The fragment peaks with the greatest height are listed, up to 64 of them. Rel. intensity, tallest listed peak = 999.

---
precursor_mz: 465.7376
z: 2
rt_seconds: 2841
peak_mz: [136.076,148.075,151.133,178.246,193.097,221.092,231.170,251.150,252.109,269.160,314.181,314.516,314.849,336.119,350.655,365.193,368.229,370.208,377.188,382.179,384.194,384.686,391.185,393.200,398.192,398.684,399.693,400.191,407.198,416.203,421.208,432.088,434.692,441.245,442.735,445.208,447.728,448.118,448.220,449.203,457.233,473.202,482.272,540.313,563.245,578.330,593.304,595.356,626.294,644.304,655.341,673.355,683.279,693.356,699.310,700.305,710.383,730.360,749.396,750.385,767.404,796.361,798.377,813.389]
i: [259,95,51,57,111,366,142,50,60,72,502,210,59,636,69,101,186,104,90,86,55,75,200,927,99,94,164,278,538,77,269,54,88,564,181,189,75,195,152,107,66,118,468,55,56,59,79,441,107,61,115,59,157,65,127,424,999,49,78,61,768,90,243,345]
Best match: YGDLNHLV
Est. probability: 0.99
Other possibilities: none in contention
PTMs: none
Monoisotopic mass: 929.4607 Da
Error: -0.0 ppm
Matched intensity: 56%
Bond coverage: 7 of 7
Observed mass: 929.461 Da
Marked peaks: 231.170 (y2); 368.229 (y3); 482.272 (y4); 595.356 (y5); 710.383 (y6); 767.404 (y7); 221.092 (b2); 336.119 (b3); 449.203 (b4); 563.245 (b5); 700.305 (b6); 350.655 (b6^2); 813.389 (b7); 407.198 (b7^2); 578.330 (y5-NH3); 693.356 (y6-NH3); 749.396 (y7-H2O); 750.385 (y7-NH3); 683.279 (b6-NH3); 796.361 (b7-NH3); 398.192 (b7-H2O^2); 398.684 (b7-NH3^2); 193.097 (a2); 421.208 (a4); 251.150 (int HL); 252.109 (int NH); 365.193 (int LNH); 136.076 (immonium Y)

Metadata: The sample was prepared from Homo sapiens. Immunopeptidome study searching for HLA class I ligands derived from upstream open reading frames (uORFs) in malignant and benign tissues to find tumor-associated antigens. This deposit holds only benign CD34-enriched hematopoietic progenitor cells from five donors, each measured in 3 to 5 technical replicate injections. Sample conditions: material: CD34-enriched hematopoietic progenitor cells from mobilized blood; clinical group: benign (no hematological malignancy); extract: HLA class I peptides (W6/32 immunoaffinity); method: nano-LC-MS/MS, Orbitrap Fusion Lumos, CID, positive. Protease treatment was omitted before the peptides were measured. The method of fragmentation was CID.